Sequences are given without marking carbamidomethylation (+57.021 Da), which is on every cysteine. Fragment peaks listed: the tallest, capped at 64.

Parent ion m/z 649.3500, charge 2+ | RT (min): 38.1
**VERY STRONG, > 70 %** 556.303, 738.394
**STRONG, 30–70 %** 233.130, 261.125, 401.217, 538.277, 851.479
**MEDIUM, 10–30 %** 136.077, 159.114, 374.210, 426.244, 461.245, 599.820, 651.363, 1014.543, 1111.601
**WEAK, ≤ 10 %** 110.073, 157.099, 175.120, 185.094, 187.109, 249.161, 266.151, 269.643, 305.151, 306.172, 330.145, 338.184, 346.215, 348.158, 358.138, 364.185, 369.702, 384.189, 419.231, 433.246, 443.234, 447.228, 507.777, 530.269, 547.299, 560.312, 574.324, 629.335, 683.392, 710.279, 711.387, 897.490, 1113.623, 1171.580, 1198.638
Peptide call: VSPYISIHPER, probability 0.99
Modified residues: none; Chemical formula: C59H92N16O17; Theoretical neutral mass: 1296.6826 Da; Bonds covered: 9 of 10; Measured neutral mass: 1296.685 Da; Residues the ladder does not order: P9-E10
Annotated peaks: 110.073: H immonium, 136.077: Y immonium, 157.099: int(SP-CO), 159.114: a2, 175.120: y1, 185.094: int(SP), 187.109: b2, 233.130: int(PY-CO), 261.125: int(PY), 266.151: b3-H2O, 330.145: int(SPY-H2O), 338.184: int(SIH), 348.158: int(SPY), 369.702: y6^2, 374.210: int(PYI), 384.189: y3-NH3, 401.217: y3, 419.231: a4, 426.244: y7^2, 447.228: b4, 461.245: int(SPYI), 507.777: y8^2, 538.277: y4, 547.299: y9-H2O^2, 556.303: y9^2, 560.312: b5, 599.820: y10^2, 629.335: b6-H2O, 651.363: y5, 711.387: int(PYISIH), 738.394: y6, 851.479: y7, 897.490: b8, 1014.543: y8, 1111.601: y9, 1198.638: y10

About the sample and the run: The material is from Homo sapiens. Method used for fragmentation: HCD.